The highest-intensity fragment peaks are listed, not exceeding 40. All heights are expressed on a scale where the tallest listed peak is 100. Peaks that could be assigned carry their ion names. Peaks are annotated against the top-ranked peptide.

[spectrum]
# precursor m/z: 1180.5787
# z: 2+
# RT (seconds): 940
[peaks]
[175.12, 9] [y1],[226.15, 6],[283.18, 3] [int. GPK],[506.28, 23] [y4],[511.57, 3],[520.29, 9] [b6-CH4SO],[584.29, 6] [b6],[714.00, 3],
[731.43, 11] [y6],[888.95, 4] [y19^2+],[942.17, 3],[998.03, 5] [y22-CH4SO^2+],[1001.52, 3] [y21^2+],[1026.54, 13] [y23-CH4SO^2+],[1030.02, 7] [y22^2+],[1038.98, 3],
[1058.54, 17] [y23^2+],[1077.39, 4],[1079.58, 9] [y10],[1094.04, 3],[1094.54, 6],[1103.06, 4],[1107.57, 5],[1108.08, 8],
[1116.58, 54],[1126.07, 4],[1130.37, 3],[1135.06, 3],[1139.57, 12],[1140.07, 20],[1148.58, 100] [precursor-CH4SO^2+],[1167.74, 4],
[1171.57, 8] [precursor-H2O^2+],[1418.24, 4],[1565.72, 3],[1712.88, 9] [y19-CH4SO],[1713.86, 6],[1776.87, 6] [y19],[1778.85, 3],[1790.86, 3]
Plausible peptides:
1) M(+15.99)PGGPKPGGGPGM(+15.99)GAPGGHPKPPHR | high, 90%
Error: +0.1 ppm; Explained intensity: 59%

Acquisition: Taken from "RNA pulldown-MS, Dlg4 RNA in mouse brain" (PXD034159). The sample originates from Mus musculus. The sample: material: brain lysate; extract: RNA pulldown eluate (biotin elution). Proteins were cut into peptides with trypsin. Measurements were performed with Q Exactive HF as the instrument.